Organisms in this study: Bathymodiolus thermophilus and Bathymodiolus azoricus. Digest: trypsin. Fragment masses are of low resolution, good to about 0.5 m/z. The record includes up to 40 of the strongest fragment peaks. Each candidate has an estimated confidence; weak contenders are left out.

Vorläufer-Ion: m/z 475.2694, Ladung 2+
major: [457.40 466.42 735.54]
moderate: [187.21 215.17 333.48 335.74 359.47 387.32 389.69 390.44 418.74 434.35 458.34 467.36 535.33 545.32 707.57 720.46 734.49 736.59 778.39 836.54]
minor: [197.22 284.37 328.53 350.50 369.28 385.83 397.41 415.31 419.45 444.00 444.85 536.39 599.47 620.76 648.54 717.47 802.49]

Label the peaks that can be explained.
434.35 = y4, 535.33 = y5, 648.54 = y6, 735.54 = y7, 836.54 = y8, 215.17 = b2, 415.31 = b4, 717.47 = y7-H2O, 359.47 = y7-H2O^2, 197.22 = b2-H2O, 284.37 = b3-H2O, 397.41 = b4-H2O, 599.47 = b6-H2O, 187.21 = a2, 387.32 = a4, 466.42 = prec-H2O^2, 536.39 = y5+i, 736.59 = y7+i

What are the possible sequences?
ITSLTTGTR
ID confidence: confident, 99%

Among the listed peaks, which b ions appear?
b2 and b4.

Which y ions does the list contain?
y4, y5, y6, y7 and y8.